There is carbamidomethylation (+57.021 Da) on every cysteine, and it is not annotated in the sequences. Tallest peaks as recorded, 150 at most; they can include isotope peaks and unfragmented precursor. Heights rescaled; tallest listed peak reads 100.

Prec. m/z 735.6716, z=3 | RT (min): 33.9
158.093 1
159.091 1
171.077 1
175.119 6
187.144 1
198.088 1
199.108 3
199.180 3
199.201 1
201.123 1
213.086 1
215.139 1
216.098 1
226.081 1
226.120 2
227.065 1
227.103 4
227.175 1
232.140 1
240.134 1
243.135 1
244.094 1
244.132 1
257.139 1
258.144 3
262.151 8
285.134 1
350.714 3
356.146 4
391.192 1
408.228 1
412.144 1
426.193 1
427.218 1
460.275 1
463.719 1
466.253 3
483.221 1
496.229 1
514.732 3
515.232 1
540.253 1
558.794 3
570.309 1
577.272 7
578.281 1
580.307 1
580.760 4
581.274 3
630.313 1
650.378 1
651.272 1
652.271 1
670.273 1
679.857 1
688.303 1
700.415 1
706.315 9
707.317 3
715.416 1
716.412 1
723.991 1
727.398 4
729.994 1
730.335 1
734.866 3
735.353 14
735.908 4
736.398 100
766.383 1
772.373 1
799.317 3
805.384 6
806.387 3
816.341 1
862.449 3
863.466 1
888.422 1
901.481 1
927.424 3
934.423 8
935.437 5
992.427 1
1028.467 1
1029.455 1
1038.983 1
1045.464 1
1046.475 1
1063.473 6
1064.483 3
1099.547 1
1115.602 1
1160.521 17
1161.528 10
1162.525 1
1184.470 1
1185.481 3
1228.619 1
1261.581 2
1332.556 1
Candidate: QDADKEEKTPEEVEWESR, probability 99%
Modifications: none
Error: +2.7 ppm
Matched intensity: 41%
Cleavages seen: 14 of 17
From protein: RRM domain-containing protein (DPMN_181080, A0A9D4DDS2)
Position in protein: 27-44
Species: Dreissena polymorpha
Order not shown by the fragments: A3-D4, K5-E7
Marked peaks:
175.12	y1
262.15	y2
391.19	y3
577.27	y4
706.32	y5
805.38	y6
934.42	y7
1063.47	y8
1160.52	y9
580.76	y9^2
1261.58	y10
888.42	y14^2
1038.98	y17^2
244.09	b2
816.34	b7
1045.46	b9
158.09	y1-NH3
688.30	y5-H2O
226.08	b2-H2O
227.07	b2-NH3
412.14	b4-H2O
670.27	b6-NH3
799.32	b7-NH3
463.72	b8-H2O^2
1028.47	b9-NH3
514.73	b9-NH3^2
216.10	a2
729.99	parent-NH3^3
199.11	TP internal
227.10	PE internal
240.13	KE-H2O internal
258.14	KE internal
356.15	PEE internal
159.09	immonium W
515.23	b9-NH3^2 13C
578.28	y4 13C
707.32	y5 13C
730.34	parent-NH3^3 13C
806.39	y6 13C
1046.48	b9 13C
1064.48	y8 13C
1161.53	y9 13C
1162.53	y9 13C2

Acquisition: Sample origin: Dreissena polymorpha. The peptides come from proteins digested with trypsin. Note that the instrument was Q Exactive.